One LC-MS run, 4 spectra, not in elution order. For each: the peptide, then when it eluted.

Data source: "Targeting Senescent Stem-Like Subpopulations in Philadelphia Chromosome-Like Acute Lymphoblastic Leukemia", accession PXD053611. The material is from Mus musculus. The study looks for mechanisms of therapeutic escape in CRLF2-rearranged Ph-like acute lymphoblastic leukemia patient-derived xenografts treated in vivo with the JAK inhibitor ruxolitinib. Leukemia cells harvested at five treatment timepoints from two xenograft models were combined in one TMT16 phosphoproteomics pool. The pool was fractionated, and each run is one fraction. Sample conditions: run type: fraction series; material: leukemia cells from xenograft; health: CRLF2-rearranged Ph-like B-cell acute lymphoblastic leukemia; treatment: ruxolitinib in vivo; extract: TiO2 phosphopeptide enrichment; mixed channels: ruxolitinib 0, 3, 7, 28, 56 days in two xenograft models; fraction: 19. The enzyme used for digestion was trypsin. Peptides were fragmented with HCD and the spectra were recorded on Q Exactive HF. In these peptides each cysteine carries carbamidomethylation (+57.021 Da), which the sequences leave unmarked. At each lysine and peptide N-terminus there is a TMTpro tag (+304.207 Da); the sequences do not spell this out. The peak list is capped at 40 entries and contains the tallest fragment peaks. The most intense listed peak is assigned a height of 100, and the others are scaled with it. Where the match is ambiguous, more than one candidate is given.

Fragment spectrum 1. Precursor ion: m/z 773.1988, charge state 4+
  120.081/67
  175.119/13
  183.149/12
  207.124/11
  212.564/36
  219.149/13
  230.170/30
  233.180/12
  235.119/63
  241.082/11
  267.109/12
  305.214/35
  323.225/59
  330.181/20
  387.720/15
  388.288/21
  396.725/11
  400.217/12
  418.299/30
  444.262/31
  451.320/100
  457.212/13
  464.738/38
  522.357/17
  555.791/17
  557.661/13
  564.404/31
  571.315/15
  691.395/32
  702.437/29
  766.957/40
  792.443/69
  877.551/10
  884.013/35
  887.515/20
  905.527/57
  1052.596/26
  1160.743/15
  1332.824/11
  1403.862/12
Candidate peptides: {"ISGETIFVTAPHEATAGIIGVNRK": "high, 99%"}
Ions assigned: y1 = 451.320, y5 = 877.551, y8 = 1160.743, y10 = 1332.824, y11 = 1403.862, y11²⁺ = 702.437, y12²⁺ = 766.957, y14²⁺ = 884.013, b1 = 418.299, b4 = 691.395, b5 = 792.443, b6 = 905.527, b7 = 1052.596, b6-H2O = 887.515, internal-PH-CO = 207.124, internal-PH = 235.119, internal-HE = 267.109, immonium F = 120.081, tag ion = 305.214
RT: 104.9 min

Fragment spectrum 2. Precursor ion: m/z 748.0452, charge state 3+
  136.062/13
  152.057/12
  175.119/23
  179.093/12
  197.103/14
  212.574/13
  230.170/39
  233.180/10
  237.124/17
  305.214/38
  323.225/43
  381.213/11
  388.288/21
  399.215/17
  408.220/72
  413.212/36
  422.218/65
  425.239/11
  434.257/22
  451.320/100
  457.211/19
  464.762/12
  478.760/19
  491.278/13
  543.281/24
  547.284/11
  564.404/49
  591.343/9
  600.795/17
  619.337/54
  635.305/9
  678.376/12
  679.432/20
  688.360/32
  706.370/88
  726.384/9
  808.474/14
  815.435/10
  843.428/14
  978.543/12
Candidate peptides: {"EGQSHLEDSM[Oxidation]EDLK": "high, 99%"}
Ions assigned: y1 = 451.320, y2 = 564.404, y3 = 679.432, y4 = 808.474, b1 = 434.257, b2 = 491.278, b3 = 619.337, b4 = 706.370, b5 = 843.428, b5²⁺ = 422.218, b6²⁺ = 478.760, b7²⁺ = 543.281, b8²⁺ = 600.795, y6-CH4SO = 978.543, b4-H2O = 688.360, b5-H2O²⁺ = 413.212, b9-H2O²⁺ = 635.305, a3 = 591.343, a4 = 678.376, a5 = 815.435, tag ion = 305.214
RT: 46.8 min

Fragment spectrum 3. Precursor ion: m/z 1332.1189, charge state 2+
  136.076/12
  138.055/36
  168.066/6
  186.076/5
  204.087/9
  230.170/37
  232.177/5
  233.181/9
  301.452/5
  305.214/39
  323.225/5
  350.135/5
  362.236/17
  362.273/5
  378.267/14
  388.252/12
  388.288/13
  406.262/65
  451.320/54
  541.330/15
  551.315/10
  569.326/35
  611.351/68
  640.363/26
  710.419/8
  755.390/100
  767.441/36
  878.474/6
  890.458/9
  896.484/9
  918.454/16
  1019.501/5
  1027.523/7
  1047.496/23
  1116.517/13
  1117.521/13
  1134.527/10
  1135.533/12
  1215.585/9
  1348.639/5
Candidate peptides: {"TYADYESVNECMEGVCK": "high, 99%"}
Ions assigned: y1 = 451.320, y2 = 611.351, y3 = 710.419, y4 = 767.441, y5 = 896.484, y6 = 1027.523, b1 = 406.262, b2 = 569.326, b3 = 640.363, b4 = 755.390, b5 = 918.454, b6 = 1047.496, b7 = 1134.527, y5-H2O = 878.474, b2-H2O = 551.315, b7-H2O = 1116.517, b8-H2O = 1215.585, a1 = 378.267, a2 = 541.330, a5 = 890.458, a6 = 1019.501, internal-YAD = 350.135, immonium Y = 136.076, tag ion = 305.214, b7-H2O M+1 = 1117.521, b7 M+1 = 1135.533
RT: 75.6 min

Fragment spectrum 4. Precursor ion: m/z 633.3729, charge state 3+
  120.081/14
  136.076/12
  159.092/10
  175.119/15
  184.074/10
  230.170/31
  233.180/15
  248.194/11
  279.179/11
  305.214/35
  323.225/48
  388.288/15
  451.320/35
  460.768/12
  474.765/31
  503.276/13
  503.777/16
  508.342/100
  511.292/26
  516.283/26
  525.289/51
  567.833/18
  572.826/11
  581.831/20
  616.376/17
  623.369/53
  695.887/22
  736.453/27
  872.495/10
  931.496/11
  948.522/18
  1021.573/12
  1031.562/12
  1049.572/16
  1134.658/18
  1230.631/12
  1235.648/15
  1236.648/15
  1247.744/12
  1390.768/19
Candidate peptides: {"RATWETILDGK": "high, 99%"}
Ions assigned: y1 = 451.320, y2 = 508.342, y3 = 623.369, y4 = 736.453, b5 = 948.522, b5²⁺ = 474.765, b6 = 1049.572, b6²⁺ = 525.289, b7²⁺ = 581.831, b9 = 1390.768, b9²⁺ = 695.887, b3-NH3 = 616.376, b5-NH3 = 931.496, b6-H2O = 1031.562, b6-H2O²⁺ = 516.283, b7-H2O²⁺ = 572.826, a6 = 1021.573, immonium W = 159.092, tag ion = 305.214
RT: 102.3 min